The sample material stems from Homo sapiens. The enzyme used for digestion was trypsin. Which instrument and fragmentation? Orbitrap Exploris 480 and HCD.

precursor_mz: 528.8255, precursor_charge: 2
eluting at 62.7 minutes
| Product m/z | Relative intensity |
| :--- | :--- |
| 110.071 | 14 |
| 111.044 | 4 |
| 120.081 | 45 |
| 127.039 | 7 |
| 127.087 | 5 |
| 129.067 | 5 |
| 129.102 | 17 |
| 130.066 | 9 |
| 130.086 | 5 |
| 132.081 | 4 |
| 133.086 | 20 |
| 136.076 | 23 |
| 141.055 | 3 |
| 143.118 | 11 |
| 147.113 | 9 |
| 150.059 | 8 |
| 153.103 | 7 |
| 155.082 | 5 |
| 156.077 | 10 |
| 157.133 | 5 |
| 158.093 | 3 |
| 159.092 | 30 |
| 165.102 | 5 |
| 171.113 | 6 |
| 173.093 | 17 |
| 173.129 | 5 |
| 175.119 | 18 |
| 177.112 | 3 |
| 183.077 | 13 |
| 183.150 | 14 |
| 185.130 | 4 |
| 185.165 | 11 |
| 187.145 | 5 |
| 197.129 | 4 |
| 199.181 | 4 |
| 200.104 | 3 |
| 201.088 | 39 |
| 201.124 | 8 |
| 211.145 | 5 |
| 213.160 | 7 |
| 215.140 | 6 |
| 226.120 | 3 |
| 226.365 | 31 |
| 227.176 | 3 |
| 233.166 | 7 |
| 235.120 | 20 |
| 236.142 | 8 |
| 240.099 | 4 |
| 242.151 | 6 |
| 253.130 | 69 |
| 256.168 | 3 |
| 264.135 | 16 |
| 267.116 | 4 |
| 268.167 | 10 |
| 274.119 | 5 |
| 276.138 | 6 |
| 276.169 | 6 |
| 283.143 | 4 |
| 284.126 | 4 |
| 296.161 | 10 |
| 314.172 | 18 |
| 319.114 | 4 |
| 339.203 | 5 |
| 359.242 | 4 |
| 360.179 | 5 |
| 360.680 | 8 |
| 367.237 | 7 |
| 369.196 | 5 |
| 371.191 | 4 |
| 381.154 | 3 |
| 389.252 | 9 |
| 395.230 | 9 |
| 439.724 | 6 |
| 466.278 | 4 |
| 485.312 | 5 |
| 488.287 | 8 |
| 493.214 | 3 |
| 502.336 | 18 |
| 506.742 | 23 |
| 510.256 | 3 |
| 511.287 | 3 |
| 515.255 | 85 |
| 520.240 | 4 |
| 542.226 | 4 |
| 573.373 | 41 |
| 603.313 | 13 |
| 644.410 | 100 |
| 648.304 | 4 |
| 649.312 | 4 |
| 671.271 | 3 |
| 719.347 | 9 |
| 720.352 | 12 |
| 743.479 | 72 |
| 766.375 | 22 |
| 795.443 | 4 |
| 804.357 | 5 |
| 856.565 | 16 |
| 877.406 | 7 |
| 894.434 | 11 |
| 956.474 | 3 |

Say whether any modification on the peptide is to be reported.
Nope.

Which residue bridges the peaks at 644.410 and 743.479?
The observed gap, 99.069, agrees with the residue mass of valine (V), 99.068.

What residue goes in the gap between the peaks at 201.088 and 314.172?
A residue mass of 113.084, that of leucine or isoleucine (L/I), matches the observed gap of 113.084.

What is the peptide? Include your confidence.
EAIVAALLTR
Chance of being right: 99%

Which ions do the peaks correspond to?
y1-NH3 (158.093), a2 (173.093), y1 (175.119), b2-H2O (183.077), b2 (201.088), internal VAA (242.151), internal AAL (256.168), y2 (276.169), b3-H2O (296.161), b3 (314.172), y3 (389.252), b4-H2O (395.230), y4-NH3 (485.312), y4 (502.336), y5 (573.373), y6 (644.410), y7 (743.479), y8 (856.565)

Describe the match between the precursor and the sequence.
Referenced to the computed m/z of 528.8242, the error is +2.4 ppm.

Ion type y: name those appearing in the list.
y1, y2, y3, y4, y5, y6, y7 and y8.